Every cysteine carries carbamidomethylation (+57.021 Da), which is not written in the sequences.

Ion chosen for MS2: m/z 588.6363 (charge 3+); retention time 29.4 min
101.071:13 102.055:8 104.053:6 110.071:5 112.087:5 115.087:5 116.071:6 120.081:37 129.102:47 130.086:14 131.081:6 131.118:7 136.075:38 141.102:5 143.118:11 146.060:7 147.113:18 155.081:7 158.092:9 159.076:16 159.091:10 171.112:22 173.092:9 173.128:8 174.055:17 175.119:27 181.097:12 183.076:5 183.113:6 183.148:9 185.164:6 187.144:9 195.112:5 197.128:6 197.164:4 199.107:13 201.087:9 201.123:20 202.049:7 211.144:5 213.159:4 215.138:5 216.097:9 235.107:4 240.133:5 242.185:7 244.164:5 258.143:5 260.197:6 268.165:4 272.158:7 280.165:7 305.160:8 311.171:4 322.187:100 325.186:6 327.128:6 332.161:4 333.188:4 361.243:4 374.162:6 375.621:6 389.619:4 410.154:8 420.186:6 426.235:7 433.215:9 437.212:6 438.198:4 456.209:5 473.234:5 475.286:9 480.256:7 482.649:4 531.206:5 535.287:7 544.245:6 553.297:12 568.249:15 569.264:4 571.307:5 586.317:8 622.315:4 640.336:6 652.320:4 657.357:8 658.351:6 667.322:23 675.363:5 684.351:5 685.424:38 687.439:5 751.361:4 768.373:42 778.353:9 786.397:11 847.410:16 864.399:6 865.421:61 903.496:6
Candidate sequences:
- EALKESQLPTVMDFR [99%]
Modifications: none; Elemental formula: C77H126N20O25S; Precursor mass error: -3.0 ppm; Bond coverage: 10 of 14; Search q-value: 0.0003; Organism: Homo sapiens; Order taken from the database: E1-A2, L3-E5, S6-Q7
Marked peaks: 322.187 y2, 865.421 y7, 768.373 y6, 120.081 Imm-F, 175.119 y1, 667.322 y5, 171.112 int PT-CO, 201.123 int TV, 847.410 y7-H2O, 568.249 y4, 101.071 Imm-Q, 199.107 int PT, 181.097 int PT-H2O, 553.297 b5-H2O, 786.397 b7, 433.215 y7++, 158.092 y1-NH3, 201.087 b2, 173.092 a2, 216.097 int SQ, 183.148 int LP-CO, 102.055 a1, 305.160 y2-NH3, 173.128 int TV-CO, 242.185 int LK, 426.235 int SQLP, 183.113 int TV-H2O, 437.212 y3, 544.245 int PTVMD, 104.053 Imm-M, 420.186 y3-NH3, 473.234 int KESQ, 211.144 int LP, 183.076 b2-H2O, 240.133 int KE-H2O, 112.087 Imm-R-NH3, 571.307 b5, 258.143 int KE, 332.161 int TVM

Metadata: Species in the dataset: Mycobacterium tuberculosis and Homo sapiens. Conditions of this sample: material: blood plasma; extract: FASP tryptic digest. Digestion protease: trypsin. These are HCD spectra acquired on Q Exactive.